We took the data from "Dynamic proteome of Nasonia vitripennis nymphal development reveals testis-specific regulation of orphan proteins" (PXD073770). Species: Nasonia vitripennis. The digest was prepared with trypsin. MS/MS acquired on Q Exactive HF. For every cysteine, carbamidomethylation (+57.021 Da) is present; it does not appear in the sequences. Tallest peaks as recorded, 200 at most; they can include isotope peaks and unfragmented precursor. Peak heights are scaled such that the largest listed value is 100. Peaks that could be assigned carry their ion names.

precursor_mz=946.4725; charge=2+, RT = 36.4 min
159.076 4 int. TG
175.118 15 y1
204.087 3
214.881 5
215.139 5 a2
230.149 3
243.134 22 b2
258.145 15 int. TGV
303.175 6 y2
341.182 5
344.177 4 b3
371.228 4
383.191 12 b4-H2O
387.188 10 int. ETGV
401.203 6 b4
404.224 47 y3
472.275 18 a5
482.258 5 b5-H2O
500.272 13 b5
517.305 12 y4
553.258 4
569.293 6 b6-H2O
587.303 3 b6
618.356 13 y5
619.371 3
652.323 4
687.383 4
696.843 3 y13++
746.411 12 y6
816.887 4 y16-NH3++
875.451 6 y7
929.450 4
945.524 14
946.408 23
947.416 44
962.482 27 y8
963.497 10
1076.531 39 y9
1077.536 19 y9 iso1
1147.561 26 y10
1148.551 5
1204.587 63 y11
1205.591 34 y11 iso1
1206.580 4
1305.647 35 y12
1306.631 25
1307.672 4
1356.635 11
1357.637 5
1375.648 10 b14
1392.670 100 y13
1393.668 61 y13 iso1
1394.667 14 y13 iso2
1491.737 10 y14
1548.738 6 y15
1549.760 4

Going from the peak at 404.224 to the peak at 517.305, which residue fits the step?
With a residue mass of 113.084, leucine or isoleucine (L/I) matches the gap of 113.081.

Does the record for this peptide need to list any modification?
None to report.

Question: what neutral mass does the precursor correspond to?
It comes to 1890.930 Da, via (m/z − 1.00728) × 2.

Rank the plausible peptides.
LETGVSTGANSEQTITQR
Chance of being right: 0.99

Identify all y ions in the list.
y1, y2, y3, y4, y5, y6, y7, y8, y9, y10, y11, y12, y13, y14 and y15.

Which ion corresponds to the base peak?
You are looking at y13 at m/z 1392.670, which corresponds to the last 13 residues (STGANSEQTITQR), charge 1+.

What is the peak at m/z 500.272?
What appears at m/z 500.272 is b5, namely the first 5 residues (LETGV), charge 1+.